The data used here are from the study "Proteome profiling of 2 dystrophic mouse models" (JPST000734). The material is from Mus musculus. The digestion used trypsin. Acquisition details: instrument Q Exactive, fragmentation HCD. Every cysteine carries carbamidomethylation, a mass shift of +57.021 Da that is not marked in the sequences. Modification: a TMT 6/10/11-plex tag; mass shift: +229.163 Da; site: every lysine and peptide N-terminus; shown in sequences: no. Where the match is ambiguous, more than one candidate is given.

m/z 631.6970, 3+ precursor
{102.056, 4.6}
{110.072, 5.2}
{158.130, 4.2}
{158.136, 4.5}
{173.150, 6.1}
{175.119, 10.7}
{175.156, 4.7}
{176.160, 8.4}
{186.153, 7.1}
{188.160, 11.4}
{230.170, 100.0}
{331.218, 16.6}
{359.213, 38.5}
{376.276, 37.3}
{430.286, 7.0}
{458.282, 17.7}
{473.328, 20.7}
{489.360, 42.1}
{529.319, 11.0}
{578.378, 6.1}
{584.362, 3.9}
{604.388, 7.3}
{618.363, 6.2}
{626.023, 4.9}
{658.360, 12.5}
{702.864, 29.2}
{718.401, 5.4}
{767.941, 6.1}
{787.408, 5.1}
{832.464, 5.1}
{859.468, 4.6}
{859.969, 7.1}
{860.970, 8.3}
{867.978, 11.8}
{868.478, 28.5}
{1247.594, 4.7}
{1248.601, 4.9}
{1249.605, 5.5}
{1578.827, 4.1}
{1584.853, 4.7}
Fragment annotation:
m/z 376.276: y1 +K
m/z 489.360: y2 +I
m/z 604.388: y3 +D
m/z 618.363: y6^2+ +NCK
m/z 718.401: y8^2+ +AE
m/z 767.941: y9^2+ +V
m/z 359.213: b1 +E
m/z 458.282: b2 +V
m/z 529.319: b3 +A
m/z 658.360: b4 +E
m/z 702.864: b8^2+
m/z 331.218: a1
m/z 430.286: a2
m/z 626.023: p-17^3+
m/z 102.056: immonium E
m/z 230.170: whole tag
First choice: EVAENCKDIK
Confidence: firm, 99%
PTMs: only the fixed ones | Calculated monoisotopic mass: 1892.0646 Da | Backbone bonds with an ion: 7 of 9 | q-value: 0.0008 | Measured neutral mass: 1892.069 Da